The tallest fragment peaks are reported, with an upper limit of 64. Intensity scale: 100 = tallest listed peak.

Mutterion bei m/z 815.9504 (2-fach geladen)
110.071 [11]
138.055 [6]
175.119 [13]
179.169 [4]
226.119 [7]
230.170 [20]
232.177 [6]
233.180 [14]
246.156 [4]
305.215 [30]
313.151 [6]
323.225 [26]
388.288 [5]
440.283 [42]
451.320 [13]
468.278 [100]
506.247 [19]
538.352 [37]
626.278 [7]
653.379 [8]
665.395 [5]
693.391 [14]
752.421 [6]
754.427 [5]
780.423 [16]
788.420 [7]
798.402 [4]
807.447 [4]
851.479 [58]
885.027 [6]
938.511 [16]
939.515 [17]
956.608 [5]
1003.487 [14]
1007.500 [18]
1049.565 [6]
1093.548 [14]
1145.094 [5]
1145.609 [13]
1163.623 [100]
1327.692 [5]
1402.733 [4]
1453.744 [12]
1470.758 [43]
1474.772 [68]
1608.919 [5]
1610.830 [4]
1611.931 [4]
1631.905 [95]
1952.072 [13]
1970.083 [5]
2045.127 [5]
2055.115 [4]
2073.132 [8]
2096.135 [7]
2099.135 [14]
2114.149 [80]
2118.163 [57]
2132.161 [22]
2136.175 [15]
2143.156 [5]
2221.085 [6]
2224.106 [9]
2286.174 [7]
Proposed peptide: (+304.21)-YPQSPTN(+0.98)SK(+304.21)
ID confidence: very strong, 99%
Calculated monoisotopic mass: 1629.8859 Da; Precursor mass error: +0.2 ppm; Share of listed intensity explained: 42%; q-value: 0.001; Order taken from the database: P2-Q3
What each peak is: tag ion at 305.215; internal PQS at 313.151; a1 at 440.283; y1 at 451.320; b1 at 468.278; y2 at 538.352; internal PQSPTN(+0.98) at 626.278; y3 at 653.379; a3 at 665.395; b3 at 693.391; a4 at 752.421; y4 at 754.427; b4 at 780.423; y5 at 851.479; y6 at 938.511; y6 iso1 at 939.515; b7 at 1093.548; y8-H2O at 1145.609; y8 at 1163.623

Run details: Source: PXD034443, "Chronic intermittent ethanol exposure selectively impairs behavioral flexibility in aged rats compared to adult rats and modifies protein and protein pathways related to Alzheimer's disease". The sample was taken from Rattus norvegicus. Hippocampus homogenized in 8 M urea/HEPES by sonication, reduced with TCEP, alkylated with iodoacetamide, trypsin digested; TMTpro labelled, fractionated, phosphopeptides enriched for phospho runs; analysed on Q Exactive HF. The sample: material: hippocampus; time: aged (70 weeks old at start); tmt mix: ethanol gavage and water gavage rats; fraction: 2. Digestion protease: trypsin. Data acquired on Q Exactive HF.